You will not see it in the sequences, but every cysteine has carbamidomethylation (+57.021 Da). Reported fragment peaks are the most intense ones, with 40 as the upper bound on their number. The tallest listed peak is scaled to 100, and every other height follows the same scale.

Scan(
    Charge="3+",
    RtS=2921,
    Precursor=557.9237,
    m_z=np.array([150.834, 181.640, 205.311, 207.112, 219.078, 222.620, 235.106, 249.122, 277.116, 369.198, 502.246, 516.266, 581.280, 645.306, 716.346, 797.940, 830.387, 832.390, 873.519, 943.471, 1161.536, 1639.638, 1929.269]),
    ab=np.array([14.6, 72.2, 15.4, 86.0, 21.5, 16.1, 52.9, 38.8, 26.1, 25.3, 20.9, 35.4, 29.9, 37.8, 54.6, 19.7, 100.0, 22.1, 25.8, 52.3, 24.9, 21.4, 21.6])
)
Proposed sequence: YAFESMLNAEFHGR (0.99)
Modifications: none
Monoisotopic mass: 1670.7511 Da
Error: -1.1 ppm
Backbone bonds with an ion: 8 of 13
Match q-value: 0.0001
Residues whose order the peaks leave open: Y1-A2, F3-E4, S5-M6, H12-R14
Assignments: {"y(3)": 369.198, "y(4)": 516.266, "y(5)": 645.306, "y(6)": 716.346, "y(7)": 830.387, "y(8)": 943.471, "y(10)": 1161.536, "y(10)++": 581.280, "b(2)": 235.106, "a(2)": 207.112, "int(SM)": 219.078, "int(FE-CO)": 249.122, "int(FE)": 277.116}

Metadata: The origin of the sample is Saccharomyces cerevisiae. Recorded for this sample: strain: BY4741; material: isolated vacuoles; genotype: vps35 deletion; time: stationary phase. For digestion, trypsin was used. MS instrument: Orbitrap Eclipse | fragmentation: HCD.